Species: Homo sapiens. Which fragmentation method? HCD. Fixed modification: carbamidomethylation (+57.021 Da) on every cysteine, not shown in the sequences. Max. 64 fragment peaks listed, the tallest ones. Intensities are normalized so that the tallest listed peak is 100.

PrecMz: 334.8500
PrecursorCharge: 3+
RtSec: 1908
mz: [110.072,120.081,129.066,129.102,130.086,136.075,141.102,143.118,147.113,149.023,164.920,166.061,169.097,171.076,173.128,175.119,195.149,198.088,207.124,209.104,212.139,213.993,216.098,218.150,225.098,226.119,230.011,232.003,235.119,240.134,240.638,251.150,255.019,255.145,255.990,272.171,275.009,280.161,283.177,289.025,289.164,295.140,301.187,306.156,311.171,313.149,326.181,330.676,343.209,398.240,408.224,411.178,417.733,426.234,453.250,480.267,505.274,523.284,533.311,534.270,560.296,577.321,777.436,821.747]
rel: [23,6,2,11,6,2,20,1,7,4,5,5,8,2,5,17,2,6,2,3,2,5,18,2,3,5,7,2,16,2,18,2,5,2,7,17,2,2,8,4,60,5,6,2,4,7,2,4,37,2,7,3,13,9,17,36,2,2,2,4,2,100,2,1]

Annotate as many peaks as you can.
120.081: imm. F, 141.102: a2, 169.097: b2, 175.119: y1, 198.088: internal-AGS-H2O, 216.098: internal-AGS, 226.119: b3, 289.164: y5++, 295.140: b4-H2O, 313.149: b4, 398.240: a5, 408.224: b5-H2O, 417.733: y8++, 426.234: b5, 453.250: y9++, 505.274: b6-H2O, 523.284: b6, 777.436: y7

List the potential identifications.
* PAGSLPFTGR (98%)

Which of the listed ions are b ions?
b2, b3, b4, b5 and b6.